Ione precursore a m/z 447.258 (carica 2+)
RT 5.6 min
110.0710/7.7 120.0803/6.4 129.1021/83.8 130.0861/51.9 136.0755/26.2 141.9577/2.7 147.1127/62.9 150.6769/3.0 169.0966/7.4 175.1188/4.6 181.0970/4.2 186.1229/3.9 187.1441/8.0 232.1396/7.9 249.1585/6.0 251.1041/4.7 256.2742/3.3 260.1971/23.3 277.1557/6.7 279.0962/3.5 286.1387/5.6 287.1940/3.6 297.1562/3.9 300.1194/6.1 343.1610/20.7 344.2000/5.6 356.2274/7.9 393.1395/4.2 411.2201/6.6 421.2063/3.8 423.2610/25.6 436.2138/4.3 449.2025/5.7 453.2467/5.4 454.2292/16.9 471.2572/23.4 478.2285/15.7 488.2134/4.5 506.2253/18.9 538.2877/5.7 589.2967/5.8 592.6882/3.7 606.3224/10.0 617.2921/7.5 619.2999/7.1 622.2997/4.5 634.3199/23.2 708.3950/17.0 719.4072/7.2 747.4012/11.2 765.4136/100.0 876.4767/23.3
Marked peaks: 129.1021 -> y1-H2O, 130.0861 -> y1-NH3, 136.0755 -> Imm-Y, 147.1127 -> y1, 169.0966 -> b2-NH3, 186.1229 -> b2, 249.1585 -> internal YL-CO, 251.1041 -> internal DY-CO, 260.1971 -> y2, 277.1557 -> internal YL, 279.0962 -> internal DY, 286.1387 -> internal GLD, 343.1610 -> internal GGLD, 356.2274 -> b4, 423.2610 -> y3, 449.2025 -> internal GLDY, 453.2467 -> b5-H2O, 454.2292 -> b5-NH3, 471.2572 -> b5, 538.2877 -> y4, 606.3224 -> a6, 617.2921 -> b6-NH3, 634.3199 -> b6, 708.3950 -> y6, 719.4072 -> a7, 747.4012 -> b7, 765.4136 -> y7
Sequence: KGGLDYLK
Certainty: 99%
Chemical formula: C41H68N10O12 | Calculated monoisotopic mass: 892.5018 Da | Share of listed intensity explained: 77% | Bond coverage: 6 of 7 | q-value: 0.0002 | Residues whose order the peaks leave open: G3-L4

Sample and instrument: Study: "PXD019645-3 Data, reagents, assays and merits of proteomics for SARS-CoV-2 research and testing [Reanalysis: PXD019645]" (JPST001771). Recorded for this sample: material: cells. Proteolytic enzyme: trypsin. These spectra were measured on Orbitrap Fusion Lumos.